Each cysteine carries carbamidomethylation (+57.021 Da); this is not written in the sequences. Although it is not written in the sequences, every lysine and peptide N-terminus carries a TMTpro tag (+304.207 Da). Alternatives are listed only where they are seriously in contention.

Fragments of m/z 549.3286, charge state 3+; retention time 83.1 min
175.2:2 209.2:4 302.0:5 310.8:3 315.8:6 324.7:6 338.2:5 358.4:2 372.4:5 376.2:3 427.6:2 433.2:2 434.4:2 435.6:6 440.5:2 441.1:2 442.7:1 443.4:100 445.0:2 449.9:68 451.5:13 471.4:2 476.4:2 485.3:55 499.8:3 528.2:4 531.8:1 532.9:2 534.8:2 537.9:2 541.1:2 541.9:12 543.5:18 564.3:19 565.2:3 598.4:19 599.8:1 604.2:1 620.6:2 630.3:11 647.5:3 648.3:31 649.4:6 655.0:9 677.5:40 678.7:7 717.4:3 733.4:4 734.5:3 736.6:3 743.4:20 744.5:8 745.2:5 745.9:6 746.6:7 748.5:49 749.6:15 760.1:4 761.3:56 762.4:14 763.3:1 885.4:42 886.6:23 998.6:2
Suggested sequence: AGNTIHAILLYR
Confidence: very high, 99%
Not ruled out: -
Modified residues: only the fixed ones; Monoisotopic mass: 1644.9636 Da; Precursor mass error: +0.2 ppm; Matched intensity: 85%; Protein: Carnitine O-palmitoyltransferase 1, liver isoform (Cpt1a, P97742); Taxon: Mus musculus
Assigned peaks: 338.2 y2 | 376.2 b1 | 443.4 y7++ | 449.9 b6++ | 451.5 y3 | 485.3 b7++ | 499.8 y8++ | 541.9 b8++ | 543.5 precursor-H2O+++ | 564.3 y4 | 565.2 y4 isotope | 598.4 b9++ or y10-H2O++ | 630.3 b4-H2O | 648.3 b4 | 649.4 b4 isotope | 655.0 b10++ | 677.5 y5 | 736.6 b11++ | 743.4 b5-H2O | 744.5 b5-H2O isotope | 748.5 y6 | 749.6 y6 isotope | 761.3 b5 | 762.4 b5 isotope | 885.4 y7 | 886.6 y7 isotope | 998.6 y8

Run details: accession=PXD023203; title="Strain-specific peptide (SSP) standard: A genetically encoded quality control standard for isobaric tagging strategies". The sample under study is from Mus musculus. Recorded for this sample: material: liver; mixed channels: liver from 8 mouse strains (129S1/SvImJ, A/J, C57BL/6J, CAST/EiJ, NOD/ShiLtJ, NZO/HlLtJ, PWK/PhJ, WSB/EiJ). Digestion protease: trypsin. Fragmentation by CID; spectra measured on Orbitrap Eclipse. MS2 resolution: low (0.5 m/z tolerance).